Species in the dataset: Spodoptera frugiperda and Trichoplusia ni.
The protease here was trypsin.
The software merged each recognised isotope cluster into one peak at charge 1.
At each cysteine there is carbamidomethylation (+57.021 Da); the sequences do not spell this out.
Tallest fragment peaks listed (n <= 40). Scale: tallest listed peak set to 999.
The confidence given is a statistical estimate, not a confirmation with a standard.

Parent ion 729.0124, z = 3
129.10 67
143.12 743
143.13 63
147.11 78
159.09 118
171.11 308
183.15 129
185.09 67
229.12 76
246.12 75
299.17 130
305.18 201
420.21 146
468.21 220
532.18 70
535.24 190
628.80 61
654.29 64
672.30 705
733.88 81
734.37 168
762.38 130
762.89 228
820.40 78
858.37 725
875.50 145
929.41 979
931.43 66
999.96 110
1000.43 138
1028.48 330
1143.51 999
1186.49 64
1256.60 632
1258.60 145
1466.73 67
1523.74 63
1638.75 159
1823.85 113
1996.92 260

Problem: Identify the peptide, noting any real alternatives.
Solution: AVQTM[Oxidation]DGPILDVAWHDDGTK
Reliability: near certain, 99%

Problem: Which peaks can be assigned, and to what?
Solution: 129.10 [y1-H2O], 143.12 [a2], 147.11 [y1], 159.09 [immonium W], 171.11 [b2], 229.12 [internal LD], 299.17 [b3], 305.18 [y3], 420.21 [y4], 535.24 [y5], 628.80 [y11(2+)], 654.29 [y6-H2O], 672.30 [y6], 733.88 [y13(2+)], 762.38 [y14(2+)], 858.37 [y7], 929.41 [y8], 1028.48 [y9], 1143.51 [y10], 1466.73 [y13], 1523.74 [y14], 1996.92 [y18-H2O]

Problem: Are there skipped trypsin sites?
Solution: None were missed.

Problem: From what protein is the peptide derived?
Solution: mRNA export factor (LOC113494401, A0A7E5VJP8, Trichoplusia ni), residues 65 to 84.

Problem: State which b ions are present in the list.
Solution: b2 and b3.

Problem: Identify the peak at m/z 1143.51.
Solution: The peak at m/z 1143.51 is y10: the last 10 residues (DVAWHDDGTK), charge 1+.